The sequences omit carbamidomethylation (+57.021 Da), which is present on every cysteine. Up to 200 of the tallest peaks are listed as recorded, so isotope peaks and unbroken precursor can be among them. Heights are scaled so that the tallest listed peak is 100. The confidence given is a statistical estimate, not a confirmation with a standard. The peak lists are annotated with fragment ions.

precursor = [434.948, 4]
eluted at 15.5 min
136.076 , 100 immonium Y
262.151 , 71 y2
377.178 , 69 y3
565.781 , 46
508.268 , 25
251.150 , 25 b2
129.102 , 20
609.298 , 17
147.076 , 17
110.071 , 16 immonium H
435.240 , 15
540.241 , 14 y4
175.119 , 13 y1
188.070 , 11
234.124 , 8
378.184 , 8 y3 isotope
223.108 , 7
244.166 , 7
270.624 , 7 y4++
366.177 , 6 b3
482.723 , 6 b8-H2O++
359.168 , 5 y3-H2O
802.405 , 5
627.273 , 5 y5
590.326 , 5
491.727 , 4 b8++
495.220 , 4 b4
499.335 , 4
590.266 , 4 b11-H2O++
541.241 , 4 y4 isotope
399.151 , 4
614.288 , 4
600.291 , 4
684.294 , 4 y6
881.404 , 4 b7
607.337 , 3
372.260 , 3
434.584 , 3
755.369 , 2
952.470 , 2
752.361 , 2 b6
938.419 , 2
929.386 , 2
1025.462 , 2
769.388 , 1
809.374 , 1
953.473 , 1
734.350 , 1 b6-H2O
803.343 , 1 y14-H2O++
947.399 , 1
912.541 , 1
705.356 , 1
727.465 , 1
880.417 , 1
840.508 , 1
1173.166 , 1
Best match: LHDEKEETAGSYDSR, probability 99%
Formula: C71H109N21O30
Calculated mass: 1735.7649 Da
Share of listed intensity explained: 62%
Backbone bonds with an ion: 12 of 14
Protein: Protein diaphanous homolog 1 (DIAPH1, O60610)
Species: Homo sapiens
Observed mass: 1735.763 Da
Order taken from the database: L1-H2, K5-E6

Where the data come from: The sample under study is from Homo sapiens. TurboID streptavidin pull-down gel bands; reduction, alkylation, in-gel trypsin digestion. The digestion used trypsin. Fragmentation: HCD.